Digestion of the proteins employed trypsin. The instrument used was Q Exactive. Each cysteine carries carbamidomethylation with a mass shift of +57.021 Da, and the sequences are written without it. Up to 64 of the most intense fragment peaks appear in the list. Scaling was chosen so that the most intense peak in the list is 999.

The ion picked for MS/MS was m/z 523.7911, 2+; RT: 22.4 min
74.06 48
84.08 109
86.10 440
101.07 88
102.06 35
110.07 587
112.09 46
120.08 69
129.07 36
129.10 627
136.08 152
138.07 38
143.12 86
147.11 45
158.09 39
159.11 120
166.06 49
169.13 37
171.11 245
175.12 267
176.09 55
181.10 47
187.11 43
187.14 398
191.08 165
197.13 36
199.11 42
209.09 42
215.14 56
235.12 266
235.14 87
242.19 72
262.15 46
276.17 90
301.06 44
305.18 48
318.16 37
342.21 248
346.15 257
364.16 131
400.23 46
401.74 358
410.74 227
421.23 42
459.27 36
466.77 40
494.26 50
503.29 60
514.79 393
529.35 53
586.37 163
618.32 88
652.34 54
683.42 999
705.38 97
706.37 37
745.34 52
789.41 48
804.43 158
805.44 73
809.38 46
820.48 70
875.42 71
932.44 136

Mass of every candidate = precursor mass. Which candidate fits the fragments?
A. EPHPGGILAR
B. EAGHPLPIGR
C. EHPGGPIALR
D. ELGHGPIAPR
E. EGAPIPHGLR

A fits best.

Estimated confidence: 0.99
Annotated peaks:
L/I immonium	86.10
a1+	102.06
H immonium	110.07
R-NH3 immonium	112.09
y1-NH3+	158.09
y1+	175.12
a2+	199.11
b2-H2O+	209.09
internal PH	235.12
y7++	342.21
b3-H2O+	346.15
b3+	364.16
y8++	410.74
y9++	459.27
precursor-H2O++	514.79
y5+	529.35
y6+	586.37
y7+	683.42
y8+	820.48
Likely also present: LGAGEDQLSR (2+), giving b2+ 171.11, y2+ 262.15, y4+ 503.29, y5+ 618.32, y8+ 875.42, y9+ 932.44